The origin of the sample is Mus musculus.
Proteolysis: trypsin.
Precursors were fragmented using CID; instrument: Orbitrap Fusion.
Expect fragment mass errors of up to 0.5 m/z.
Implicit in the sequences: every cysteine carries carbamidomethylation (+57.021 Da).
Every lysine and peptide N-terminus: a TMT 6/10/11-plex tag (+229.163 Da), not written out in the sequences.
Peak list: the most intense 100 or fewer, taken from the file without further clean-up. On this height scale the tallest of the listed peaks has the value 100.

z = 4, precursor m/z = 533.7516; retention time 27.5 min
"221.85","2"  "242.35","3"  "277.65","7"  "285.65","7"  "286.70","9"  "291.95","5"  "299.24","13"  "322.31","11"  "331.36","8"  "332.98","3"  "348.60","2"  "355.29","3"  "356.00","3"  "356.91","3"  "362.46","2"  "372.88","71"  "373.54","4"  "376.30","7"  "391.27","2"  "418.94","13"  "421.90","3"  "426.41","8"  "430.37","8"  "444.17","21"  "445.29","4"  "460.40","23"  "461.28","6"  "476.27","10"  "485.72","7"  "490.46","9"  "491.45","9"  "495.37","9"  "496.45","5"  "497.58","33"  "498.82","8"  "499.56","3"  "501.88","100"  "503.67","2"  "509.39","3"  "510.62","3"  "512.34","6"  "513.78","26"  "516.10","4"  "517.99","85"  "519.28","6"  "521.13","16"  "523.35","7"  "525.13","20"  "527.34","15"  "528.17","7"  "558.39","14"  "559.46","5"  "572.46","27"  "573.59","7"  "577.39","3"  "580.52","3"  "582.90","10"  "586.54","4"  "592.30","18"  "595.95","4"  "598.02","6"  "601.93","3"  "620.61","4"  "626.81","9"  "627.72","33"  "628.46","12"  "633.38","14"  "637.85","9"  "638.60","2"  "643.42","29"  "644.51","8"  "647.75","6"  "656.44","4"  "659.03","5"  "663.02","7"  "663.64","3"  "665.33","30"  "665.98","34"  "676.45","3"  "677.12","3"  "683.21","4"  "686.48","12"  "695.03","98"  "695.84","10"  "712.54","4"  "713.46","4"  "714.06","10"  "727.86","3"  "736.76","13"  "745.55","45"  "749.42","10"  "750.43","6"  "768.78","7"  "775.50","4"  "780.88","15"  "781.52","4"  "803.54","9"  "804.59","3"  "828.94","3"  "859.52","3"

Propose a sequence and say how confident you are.
ITQACM(ox)EGHDFHEGVR
ID confidence: near certain

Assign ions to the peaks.
y5²⁺ at 299.24; y3 at 331.36; y6²⁺ at 372.88; b2-H2O at 426.41; b2 or y11³⁺ at 444.17; y4 at 460.40; y4+i at 461.28; y12³⁺ at 497.58; y13³⁺ at 521.13; y9²⁺ at 527.34; b3 at 572.46; b3+i at 573.59; b9-H2O²⁺ at 628.46; b4 at 643.42; b4+i at 644.51; y11²⁺ at 665.33; b10²⁺ at 695.03; y12²⁺ at 745.55; y13²⁺ at 780.88; b5 at 803.54; b5+i at 804.59; y7 at 859.52

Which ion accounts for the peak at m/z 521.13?
The ion y13³⁺ accounts for m/z 521.13: the last 13 residues (ACMEGHDFHEGVR), charge 3+.

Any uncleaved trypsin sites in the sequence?
Zero missed sites.